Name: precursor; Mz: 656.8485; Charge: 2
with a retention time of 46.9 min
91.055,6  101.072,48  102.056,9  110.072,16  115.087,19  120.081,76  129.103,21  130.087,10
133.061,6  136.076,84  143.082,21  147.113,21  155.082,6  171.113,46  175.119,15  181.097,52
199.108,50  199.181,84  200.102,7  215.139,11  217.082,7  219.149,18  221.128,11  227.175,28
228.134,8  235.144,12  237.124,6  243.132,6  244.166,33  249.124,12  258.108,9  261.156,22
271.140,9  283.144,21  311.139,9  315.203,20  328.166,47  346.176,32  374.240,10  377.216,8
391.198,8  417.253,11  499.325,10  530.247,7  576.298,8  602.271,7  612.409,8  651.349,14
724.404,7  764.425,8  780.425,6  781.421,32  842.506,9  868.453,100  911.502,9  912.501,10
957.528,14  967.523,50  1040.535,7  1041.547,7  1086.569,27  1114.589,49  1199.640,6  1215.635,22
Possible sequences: {"PTFVSGSFITTR": "99%"}
Modifications: none; Error: +0.1 ppm; Backbone bonds with an ion: 8 of 11; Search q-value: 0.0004; Observed mass: 1311.682 Da
Annotation: 120.081 F immonium | 171.113 a2 | 175.119 y1 | 181.097 b2-H2O | 199.108 b2 | 215.139 int(IT) | 221.128 int(TF-CO) | 249.124 int(TF) | 328.166 b3-H2O | 346.176 b3 | 377.216 y3 | 391.198 int(FVSG) | 724.404 y6 | 781.421 y7 | 868.453 y8 | 967.523 y9 | 1114.589 y10 | 1215.635 y11

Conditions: Proteins were cut into peptides with trypsin. The data were collected using HCD fragmentation.